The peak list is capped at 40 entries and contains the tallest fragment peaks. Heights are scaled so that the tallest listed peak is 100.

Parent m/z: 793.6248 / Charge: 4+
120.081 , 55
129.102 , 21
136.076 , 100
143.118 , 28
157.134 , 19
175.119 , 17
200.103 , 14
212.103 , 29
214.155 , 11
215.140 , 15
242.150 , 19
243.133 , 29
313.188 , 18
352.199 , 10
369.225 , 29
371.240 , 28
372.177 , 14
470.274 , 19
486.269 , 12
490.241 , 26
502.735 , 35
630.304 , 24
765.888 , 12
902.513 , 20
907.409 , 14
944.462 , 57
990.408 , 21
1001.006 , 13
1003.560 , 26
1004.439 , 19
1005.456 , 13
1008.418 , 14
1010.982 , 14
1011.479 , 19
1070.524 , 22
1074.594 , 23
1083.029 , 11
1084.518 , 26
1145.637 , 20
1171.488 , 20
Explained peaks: 136.076 Imm-Y, 944.462 y16^2, 120.081 Imm-F, 502.735 y8^2, 212.103 internal PN, 369.225 y3, 490.241 b3, 1084.518 b18^2, 630.304 y5, 990.408 b8-H2O, 1171.488 b9, 470.274 y4, 1011.479 b17^2 isotope, 175.119 y1, 907.409 y7, 1008.418 b8, 1010.982 b17^2, 1001.006 y17^2, 352.199 y3-NH3
Sequence: (cam)-RFEPC(cam)SSSYLPLRPSEGFPNYC(cam)TPPR 0.30; or anything else 0.70
Precursor neutral mass: 3170.470 Da

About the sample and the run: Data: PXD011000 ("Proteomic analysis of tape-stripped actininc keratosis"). Sample from Homo sapiens. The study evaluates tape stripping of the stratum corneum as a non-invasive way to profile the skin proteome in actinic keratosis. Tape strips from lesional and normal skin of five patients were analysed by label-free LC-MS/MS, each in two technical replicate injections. The sample: material: skin stratum corneum (tape strip); clinical group: actinic keratosis lesion. Proteolysis: trypsin. MS2 spectra: HCD, acquired on Q Exactive.